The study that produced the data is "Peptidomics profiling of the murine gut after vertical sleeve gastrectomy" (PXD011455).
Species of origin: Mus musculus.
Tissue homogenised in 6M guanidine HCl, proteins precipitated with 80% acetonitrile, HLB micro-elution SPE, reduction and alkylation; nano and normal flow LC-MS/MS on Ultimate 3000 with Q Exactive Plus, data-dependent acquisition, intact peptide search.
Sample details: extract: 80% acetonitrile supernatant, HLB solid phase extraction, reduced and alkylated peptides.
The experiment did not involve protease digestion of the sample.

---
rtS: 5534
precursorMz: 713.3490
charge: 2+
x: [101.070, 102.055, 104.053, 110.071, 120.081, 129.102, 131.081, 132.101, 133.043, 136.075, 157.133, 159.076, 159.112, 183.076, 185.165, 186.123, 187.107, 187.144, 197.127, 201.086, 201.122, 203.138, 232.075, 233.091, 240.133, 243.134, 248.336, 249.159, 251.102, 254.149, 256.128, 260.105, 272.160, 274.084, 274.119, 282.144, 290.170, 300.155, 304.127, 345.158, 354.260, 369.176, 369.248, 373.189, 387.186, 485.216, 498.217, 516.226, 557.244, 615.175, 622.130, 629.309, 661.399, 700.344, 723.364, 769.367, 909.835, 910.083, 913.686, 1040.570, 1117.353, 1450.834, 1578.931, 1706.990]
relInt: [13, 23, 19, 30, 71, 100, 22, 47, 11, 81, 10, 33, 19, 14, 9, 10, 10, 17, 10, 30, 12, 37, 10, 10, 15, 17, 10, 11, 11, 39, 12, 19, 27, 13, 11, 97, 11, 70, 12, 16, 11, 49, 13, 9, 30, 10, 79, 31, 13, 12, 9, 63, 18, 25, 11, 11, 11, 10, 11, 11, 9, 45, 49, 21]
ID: [Acetyl]-ASVSELAC[Carbamidomethyl]IYSAL [0.99]
PTMs: acetylation on the N-terminus and carbamidomethylation on C8
Elemental formula: C62H100N14O22S
Theoretical neutral mass: 1424.6857 Da
Mass error: -1.6 ppm
Matched intensity: 55%
Cleavages seen: 9 of 12
From protein: Large ribosomal subunit protein P1 (Rplp1, P47955)
Position in protein: 2-14
Neutral mass: 1424.683 Da
What each peak is: 102.055 imm. E, 131.081 int(SA-CO), 132.101 y(1), 133.043 imm. C(cam), 136.075 imm. Y, 159.076 int(SA), 159.112 int(SV-CO), 183.076 b(2)-H2O, 187.107 int(SV), 201.086 b(2), 203.138 y(2), 232.075 int(AC[Carbamidomethyl]), 233.091 int(YS-H2O), 243.134 int(EL), 251.102 int(YS), 272.160 a(3), 274.119 int(C[Carbamidomethyl]I), 282.144 b(3)-H2O, 290.170 y(3), 300.155 b(3), 345.158 int(LAC[Carbamidomethyl]), 369.176 b(4)-H2O, 387.186 b(4), 498.217 b(5)-H2O, 516.226 b(5), 629.309 b(6), 700.344 b(7)